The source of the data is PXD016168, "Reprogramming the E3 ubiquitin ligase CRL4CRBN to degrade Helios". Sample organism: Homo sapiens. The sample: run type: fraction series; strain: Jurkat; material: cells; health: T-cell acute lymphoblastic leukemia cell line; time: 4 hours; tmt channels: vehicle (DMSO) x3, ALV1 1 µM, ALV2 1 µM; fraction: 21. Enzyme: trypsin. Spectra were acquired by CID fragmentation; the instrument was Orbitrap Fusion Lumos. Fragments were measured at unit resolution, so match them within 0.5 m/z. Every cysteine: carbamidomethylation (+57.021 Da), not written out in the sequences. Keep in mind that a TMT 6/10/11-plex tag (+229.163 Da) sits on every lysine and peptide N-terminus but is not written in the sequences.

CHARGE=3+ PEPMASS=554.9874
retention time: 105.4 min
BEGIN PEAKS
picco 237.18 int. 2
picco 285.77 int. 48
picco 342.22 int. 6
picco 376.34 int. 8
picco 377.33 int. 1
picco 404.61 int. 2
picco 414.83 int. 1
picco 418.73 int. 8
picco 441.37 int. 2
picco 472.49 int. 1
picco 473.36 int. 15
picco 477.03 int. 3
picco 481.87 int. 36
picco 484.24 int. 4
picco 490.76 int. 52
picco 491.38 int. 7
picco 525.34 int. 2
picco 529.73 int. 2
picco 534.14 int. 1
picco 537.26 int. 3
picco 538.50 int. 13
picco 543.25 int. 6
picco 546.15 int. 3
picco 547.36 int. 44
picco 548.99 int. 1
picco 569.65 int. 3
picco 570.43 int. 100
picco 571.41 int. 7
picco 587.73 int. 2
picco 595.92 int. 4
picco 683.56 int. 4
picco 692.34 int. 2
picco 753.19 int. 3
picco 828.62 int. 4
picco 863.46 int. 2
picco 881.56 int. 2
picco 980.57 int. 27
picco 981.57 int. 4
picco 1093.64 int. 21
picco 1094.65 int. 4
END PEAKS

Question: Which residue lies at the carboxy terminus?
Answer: Residue: lysine (K).

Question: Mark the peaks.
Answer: 376.34 is y1 +K, 473.36 is y2 +P, 570.43 is y3 +P, 285.77 is y3++, 683.56 is y4 +L, 342.22 is y4++, 543.25 is y8++, 881.56 is b6, 980.57 is b7 +V, 490.76 is b7++, 1093.64 is b8 +L, 547.36 is b8++, 595.92 is b9++ +P, 481.87 is b7-H2O++, 538.50 is b8-H2O++, 571.41 is y3 13C, 981.57 is b7 13C, 1094.65 is b8 13C

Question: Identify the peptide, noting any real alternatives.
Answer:
#1 FSNTDSVLPPK - 99%

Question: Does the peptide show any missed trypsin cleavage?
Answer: No.

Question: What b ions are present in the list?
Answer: b6, b7, b8 and b9.

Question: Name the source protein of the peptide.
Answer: Tyrosyl-DNA phosphodiesterase 1 (TDP1, Q9NUW8), residues 65 to 75.